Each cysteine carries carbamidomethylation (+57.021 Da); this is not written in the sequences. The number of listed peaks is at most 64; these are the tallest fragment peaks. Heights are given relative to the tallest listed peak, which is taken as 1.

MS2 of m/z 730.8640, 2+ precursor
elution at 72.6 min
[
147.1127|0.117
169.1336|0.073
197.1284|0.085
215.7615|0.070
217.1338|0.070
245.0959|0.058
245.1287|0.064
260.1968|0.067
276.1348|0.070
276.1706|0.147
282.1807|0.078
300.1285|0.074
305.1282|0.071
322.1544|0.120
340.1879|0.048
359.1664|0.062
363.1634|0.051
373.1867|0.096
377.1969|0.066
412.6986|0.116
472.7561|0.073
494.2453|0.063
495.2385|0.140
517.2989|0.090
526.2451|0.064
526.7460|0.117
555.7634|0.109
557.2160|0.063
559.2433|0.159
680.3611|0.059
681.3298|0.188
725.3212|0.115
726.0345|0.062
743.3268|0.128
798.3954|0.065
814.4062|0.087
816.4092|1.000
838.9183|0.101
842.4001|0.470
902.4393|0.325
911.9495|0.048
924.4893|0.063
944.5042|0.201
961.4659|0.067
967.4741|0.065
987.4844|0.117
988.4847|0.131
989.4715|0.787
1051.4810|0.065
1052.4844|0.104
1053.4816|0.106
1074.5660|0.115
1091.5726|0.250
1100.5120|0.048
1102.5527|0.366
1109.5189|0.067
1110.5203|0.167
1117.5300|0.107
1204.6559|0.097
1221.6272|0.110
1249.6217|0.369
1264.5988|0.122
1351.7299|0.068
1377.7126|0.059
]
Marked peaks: 377.1969 [y3 +MAR], 902.4393 [y8], 989.4715 [y9 +S], 495.2385 [y9^2+], 1117.5300 [y10 +Q], 1264.5988 [y11 +F], 681.3298 [y12^2+ +P], 197.1284 [b2 +VP], 1100.5120 [y10-17], 169.1336 [a2], 340.1879 [PLE internal], 363.1634 [FQS internal], 373.1867 [PFQ internal]
Candidate: VPFQSPLEADMAR
Conf.: 0.99
Competing matches: none
Modified residues: none
Precursor error: +0.3 ppm
Backbone bonds with an ion: 6 of 12
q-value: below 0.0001
Precursor neutral mass: 1459.713 Da
Apparently also in the isolation window: RSDAEPSVFLFKPSDEQLK, 3+, precursor 731.71. Ions: 147.1127 [y1], 260.1968 [y2], 359.1664 [b3], 517.2989 [y4], 559.2433 [b5], 743.3268 [b7], 816.4092 [y7], 842.4001 [b8], 944.5042 [y8], 1091.5726 [y9], 1102.5527 [b10], 1204.6559 [y10], 1249.6217 [b11], 1351.7299 [y11], 1377.7126 [b12]

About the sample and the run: In terms of species, the sample is from Bos taurus. Sample details: material: testes parenchyma. The proteins were cleaved with trypsin. The peptide ions were fragmented by HCD; the mass spectrometer was Q Exactive.